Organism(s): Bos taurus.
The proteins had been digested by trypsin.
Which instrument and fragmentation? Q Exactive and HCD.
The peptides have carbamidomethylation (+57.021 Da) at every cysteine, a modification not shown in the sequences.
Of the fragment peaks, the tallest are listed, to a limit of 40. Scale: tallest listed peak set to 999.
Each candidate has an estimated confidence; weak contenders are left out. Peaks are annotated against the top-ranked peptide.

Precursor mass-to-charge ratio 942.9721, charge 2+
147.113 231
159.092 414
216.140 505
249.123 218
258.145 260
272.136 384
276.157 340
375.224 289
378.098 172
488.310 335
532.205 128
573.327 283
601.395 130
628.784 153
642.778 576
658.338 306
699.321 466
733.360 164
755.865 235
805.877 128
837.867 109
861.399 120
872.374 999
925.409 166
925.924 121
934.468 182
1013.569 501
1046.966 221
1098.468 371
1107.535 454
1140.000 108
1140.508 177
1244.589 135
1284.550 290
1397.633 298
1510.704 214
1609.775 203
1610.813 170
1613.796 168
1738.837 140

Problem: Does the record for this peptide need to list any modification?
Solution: None to report.

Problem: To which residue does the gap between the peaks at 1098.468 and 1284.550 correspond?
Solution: Gap of 186.082 observed, consistent with residue mass 186.079 for tryptophan (W).

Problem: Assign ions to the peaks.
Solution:
  872.37 b8+
  642.78 b11++
  1013.57 y8+
  699.32 b12++
  159.09 imm(W)
  272.14 b2+
  1098.47 b10+
  276.16 y2+
  488.31 y4+
  1397.63 b12+
  1284.55 b11+
  375.22 y3+
  258.15 y2-H2O+
  755.87 b13++
  147.11 y1+
  1510.70 b13+
  1609.78 b14+
  934.47 p-NH3++
  1613.80 y14+
  1738.84 b15+
  601.40 y5+
  861.40 b15-NH3++

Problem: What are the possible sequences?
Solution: RDPTASEDPEWILVEK - high, 99%